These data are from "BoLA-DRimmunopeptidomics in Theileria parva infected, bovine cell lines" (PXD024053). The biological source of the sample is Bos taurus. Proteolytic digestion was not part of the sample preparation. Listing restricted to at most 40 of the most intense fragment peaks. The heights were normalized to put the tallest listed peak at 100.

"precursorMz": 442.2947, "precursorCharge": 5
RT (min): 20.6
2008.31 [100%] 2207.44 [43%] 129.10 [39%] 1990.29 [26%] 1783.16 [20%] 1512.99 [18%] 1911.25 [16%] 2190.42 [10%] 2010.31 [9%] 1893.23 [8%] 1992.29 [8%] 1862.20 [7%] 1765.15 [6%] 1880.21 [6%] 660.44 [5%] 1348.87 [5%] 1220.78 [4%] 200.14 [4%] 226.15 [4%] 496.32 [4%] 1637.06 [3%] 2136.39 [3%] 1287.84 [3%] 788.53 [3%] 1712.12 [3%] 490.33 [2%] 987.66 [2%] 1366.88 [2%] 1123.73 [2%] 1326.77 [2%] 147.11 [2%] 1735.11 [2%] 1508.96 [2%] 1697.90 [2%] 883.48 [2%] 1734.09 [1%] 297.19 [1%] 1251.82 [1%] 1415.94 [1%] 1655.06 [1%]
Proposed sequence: AKPKAAKPKATKAKKAVSKKK
Match confidence: confident
Calculated monoisotopic mass: 2206.4365 Da | Precursor error: +0.3 ppm | Share of listed intensity explained: 83% | Bonds covered: 13 of 20 | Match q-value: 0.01 | Species: Bos taurus | Neutral mass: 2206.437 Da | Order not shown by the fragments: A6-K7, A10-K12, A13-K14, A16-V17, S18-K20
Annotation: y1 147.11, y4 490.33, y6 660.44, y7 788.53, y9 987.66, y12 1287.84, y13 1415.94, y14 1512.99, y16 1712.12, y17 1783.16, y18 1911.25, y19 2008.31, y20 2136.39, b2 200.14, b3 297.19, b5 496.32, b12 1220.78, y1-H2O 129.10, y17-H2O 1765.15, y18-H2O 1893.23, y19-H2O 1990.29, precursor 2207.44, int. KP 226.15